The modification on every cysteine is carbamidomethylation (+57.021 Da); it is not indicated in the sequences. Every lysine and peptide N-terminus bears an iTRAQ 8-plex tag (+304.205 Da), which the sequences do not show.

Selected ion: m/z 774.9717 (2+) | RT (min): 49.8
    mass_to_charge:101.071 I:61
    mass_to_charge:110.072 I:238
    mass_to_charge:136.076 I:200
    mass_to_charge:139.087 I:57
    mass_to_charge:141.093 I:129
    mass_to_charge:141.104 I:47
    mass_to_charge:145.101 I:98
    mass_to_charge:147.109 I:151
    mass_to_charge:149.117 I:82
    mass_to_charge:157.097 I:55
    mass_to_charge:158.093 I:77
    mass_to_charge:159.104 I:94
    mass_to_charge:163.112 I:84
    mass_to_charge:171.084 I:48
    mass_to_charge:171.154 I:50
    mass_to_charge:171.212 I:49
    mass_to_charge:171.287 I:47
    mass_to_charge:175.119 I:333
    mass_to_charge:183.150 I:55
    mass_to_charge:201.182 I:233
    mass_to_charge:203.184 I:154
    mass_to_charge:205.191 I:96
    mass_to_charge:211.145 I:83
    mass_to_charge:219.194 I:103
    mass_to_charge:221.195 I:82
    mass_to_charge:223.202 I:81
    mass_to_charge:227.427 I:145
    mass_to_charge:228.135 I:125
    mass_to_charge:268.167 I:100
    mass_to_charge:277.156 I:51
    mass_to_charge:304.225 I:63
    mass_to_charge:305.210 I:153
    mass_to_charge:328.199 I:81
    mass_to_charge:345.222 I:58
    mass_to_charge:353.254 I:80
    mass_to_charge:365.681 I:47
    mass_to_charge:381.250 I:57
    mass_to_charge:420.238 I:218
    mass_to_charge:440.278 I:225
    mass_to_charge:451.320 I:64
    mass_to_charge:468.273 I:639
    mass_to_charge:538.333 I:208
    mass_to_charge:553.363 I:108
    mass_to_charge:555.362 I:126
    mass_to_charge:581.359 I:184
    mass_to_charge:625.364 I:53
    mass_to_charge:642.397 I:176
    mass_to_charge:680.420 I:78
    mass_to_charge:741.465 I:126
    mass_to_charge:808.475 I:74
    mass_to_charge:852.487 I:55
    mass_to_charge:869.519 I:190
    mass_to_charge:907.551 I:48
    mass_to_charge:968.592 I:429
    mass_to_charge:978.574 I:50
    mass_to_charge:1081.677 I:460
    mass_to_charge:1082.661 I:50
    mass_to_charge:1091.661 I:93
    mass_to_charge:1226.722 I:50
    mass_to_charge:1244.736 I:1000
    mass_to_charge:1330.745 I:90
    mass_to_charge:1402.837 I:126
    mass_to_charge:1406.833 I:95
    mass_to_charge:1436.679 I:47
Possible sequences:
  YIVQVSPLGIR | near certain, 99%
Molecular formula: C65[13C]7H121N18[15N]O18
Theoretical neutral mass: 1547.9342 Da
Precursor error: -3.5 ppm
Explained intensity: 64%
Backbone bonds with an ion: 9 of 10
From protein: Cleavage and polyadenylation specificity factor subunit 1 (CPSF1, A0A452EST8)
Residues: 618-628
Order taken from the database: G9-I10
Fragment annotation: 1244.736 (b9-NH3) | 468.273 (b1) | 1081.677 (y10) | 968.592 (y9) | 175.119 (y1) | 440.278 (a1) | 538.333 (y5-NH3) | 136.076 (immonium Y) | 869.519 (y8) | 581.359 (b2) | 642.397 (y6) | 305.210 (cleaved tag) | 555.362 (y5) | 741.465 (y7) | 228.135 (VQ internal) | 553.363 (a2) | 268.167 (PLG internal) | 1091.661 (b7) | 211.145 (PL internal) | 328.199 (y3-NH3) | 680.420 (b3) | 158.093 (y1-NH3) | 808.475 (b4) | 101.071 (immonium Q) | 345.222 (y3) | 381.250 (PLGI internal) | 852.487 (y8-NH3) | 183.150 (PL-CO internal) | 625.364 (y6-NH3) | 907.551 (b5)

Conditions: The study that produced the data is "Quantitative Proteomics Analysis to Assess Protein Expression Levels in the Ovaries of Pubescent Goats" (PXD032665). The sample was prepared from Capra hircus. Protease used: trypsin. The instrument was Q Exactive HF.